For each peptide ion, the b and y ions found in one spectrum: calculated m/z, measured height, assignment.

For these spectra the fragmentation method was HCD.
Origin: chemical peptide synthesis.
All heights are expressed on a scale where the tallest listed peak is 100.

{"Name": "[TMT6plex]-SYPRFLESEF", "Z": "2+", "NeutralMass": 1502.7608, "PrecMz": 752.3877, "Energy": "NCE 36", "mz_values": [166.086, 295.129, 317.202, 440.748, 480.266, 497.290, 561.811, 605.327, 669.848, 733.419, 1024.510, 1122.615, 1187.573, 1209.646], "intensity_values": [49.2, 4.8, 55.6, 9.5, 100.0, 25.4, 87.3, 39.7, 100.0, 6.3, 74.6, 12.7, 36.5, 12.7], "annotation": ["y1", "y2", "b1", "b5 2+", "b2", "b6 2+", "b7 2+", "b8 2+", "b9 2+", "b4", "y8", "b7", "y9", "b8"]}

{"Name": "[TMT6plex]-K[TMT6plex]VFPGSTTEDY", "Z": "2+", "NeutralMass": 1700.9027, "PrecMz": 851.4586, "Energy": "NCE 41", "mz_values": [182.081, 297.108, 494.323, 537.839, 587.428, 588.363, 638.887, 686.497, 703.408, 760.922, 833.565, 869.352, 930.618, 987.639, 1074.671, 1175.719], "intensity_values": [20.0, 11.0, 37.0, 31.0, 100.0, 6.0, 2.0, 41.0, 2.0, 1.0, 34.0, 2.0, 2.0, 6.0, 5.0, 2.0], "annotation": ["y1", "y2", "b5 2+", "b6 2+", "b1", "b7 2+", "b8 2+", "b2", "b9 2+", "b10 2+", "b3", "y8", "b4", "b5", "b6", "b7"]}

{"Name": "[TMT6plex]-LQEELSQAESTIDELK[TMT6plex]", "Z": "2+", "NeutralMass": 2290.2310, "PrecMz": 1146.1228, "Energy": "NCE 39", "mz_values": [343.254, 376.276, 471.313, 489.360, 600.355, 618.402, 729.398, 733.429, 842.482, 846.513, 929.514, 947.561, 1034.593, 1057.573, 1128.610, 1234.673, 1257.652, 1449.763], "intensity_values": [48.3, 100.0, 37.4, 58.3, 43.9, 72.5, 78.0, 31.9, 48.3, 23.1, 14.3, 14.3, 17.6, 26.4, 24.2, 15.4, 30.8, 14.3], "annotation": ["b1", "y1", "b2", "y2", "b3", "y3", "b4", "y4", "b5", "y5", "b6", "y6", "y7", "b7", "b8", "y9", "b9", "y11"]}

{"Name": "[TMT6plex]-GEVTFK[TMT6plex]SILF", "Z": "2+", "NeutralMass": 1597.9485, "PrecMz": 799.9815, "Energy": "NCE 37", "mz_values": [166.086, 279.170, 287.192, 416.234, 515.303, 560.842, 592.368, 604.358, 616.350, 660.900, 717.442, 763.419, 836.544, 983.613, 1084.660, 1120.677, 1183.729, 1207.709, 1312.771], "intensity_values": [2.0, 3.0, 8.0, 42.0, 27.0, 36.0, 1.0, 100.0, 29.0, 81.0, 51.0, 21.0, 14.0, 8.0, 9.0, 3.0, 7.0, 2.0, 2.0], "annotation": ["y1", "y2", "b1", "b2", "b3", "b6 2+", "y8 2+", "b7 2+", "b4", "b8 2+", "b9 2+", "b5", "y5", "y6", "y7", "b6", "y8", "b7", "y9"]}

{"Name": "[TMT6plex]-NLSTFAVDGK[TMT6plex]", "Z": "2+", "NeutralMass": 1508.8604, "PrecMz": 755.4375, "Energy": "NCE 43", "mz_values": [344.213, 376.276, 433.297, 457.297, 544.329, 548.324, 645.377, 647.393, 718.430, 792.445, 863.482, 865.498, 962.551, 966.546, 1053.578, 1077.578, 1166.662], "intensity_values": [100.0, 17.0, 91.0, 33.0, 30.0, 20.0, 23.0, 11.0, 10.0, 17.0, 14.0, 6.0, 3.0, 3.0, 3.0, 5.0, 1.0], "annotation": ["b1", "y1", "y2", "b2", "b3", "y3", "b4", "y4", "y5", "b5", "b6", "y6", "b7", "y7", "y8", "b8", "y9"]}